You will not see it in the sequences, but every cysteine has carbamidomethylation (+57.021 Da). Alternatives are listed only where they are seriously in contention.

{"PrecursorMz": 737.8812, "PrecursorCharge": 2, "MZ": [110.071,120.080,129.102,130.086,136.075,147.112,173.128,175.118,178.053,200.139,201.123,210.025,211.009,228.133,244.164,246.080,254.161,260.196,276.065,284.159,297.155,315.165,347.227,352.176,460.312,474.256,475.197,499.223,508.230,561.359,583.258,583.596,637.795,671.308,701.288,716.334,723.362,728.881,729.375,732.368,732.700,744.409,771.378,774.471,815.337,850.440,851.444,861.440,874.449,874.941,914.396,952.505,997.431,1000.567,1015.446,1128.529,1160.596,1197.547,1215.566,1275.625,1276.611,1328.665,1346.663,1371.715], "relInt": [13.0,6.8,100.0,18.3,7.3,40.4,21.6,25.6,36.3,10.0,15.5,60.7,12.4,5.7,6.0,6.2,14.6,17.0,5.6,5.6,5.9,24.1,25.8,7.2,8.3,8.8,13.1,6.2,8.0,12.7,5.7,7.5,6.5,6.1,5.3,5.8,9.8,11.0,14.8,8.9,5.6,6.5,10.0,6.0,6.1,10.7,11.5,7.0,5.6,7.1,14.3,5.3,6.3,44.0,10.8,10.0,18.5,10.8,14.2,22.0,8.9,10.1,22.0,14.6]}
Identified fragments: {"y1-H2O": 129.10, "y9": 1000.57, "y1": 147.11, "y3": 347.23, "b3": 315.17, "y11": 1275.63, "y12": 1346.66, "VT-CO internal": 173.13, "y10": 1160.60, "y1-NH3": 130.09, "y2": 260.20, "VT internal": 201.12, "precursor-NH3(2+)": 729.38, "b8": 914.40, "b11": 1215.57, "b4": 475.20, "y5": 561.36, "precursor-H2O(2+)": 728.88, "b9": 1015.45, "b11-H2O": 1197.55, "b12": 1328.67, "b10": 1128.53, "b2": 200.14, "y11 13C": 1276.61, "y4": 460.31, "b9(2+)": 508.23, "b9-H2O": 997.43, "b9-H2O(2+)": 499.22, "b7": 815.34, "y7": 774.47, "b3-H2O": 297.16, "DC internal": 276.07, "b6": 701.29}
Best candidate: KADCPENVTLSLK [near certain, 99%]
Mods: only the fixed ones
Calculated mass: 1473.7497 Da
Error: -1.3 ppm
Intensity explained: 62%
Cleavages seen: 11 of 12
Protein match: Interferon-stimulated 20 kDa exonuclease-like 2 (Isg20l2, Q3U1G5)
Residues: 307-319
Taxon: Mus musculus
Precursor neutral mass: 1473.748 Da
Order not fixed by the main ion series: P5-E6

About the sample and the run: The sample is from Mus musculus. Recorded for this sample: strain: E14TG2a embryonic stem cells; material: nuclear extract; genotype: 3xHA-E2F6 expressing; treatment: anti-HA immunoprecipitation. The instrument used was Q Exactive Plus.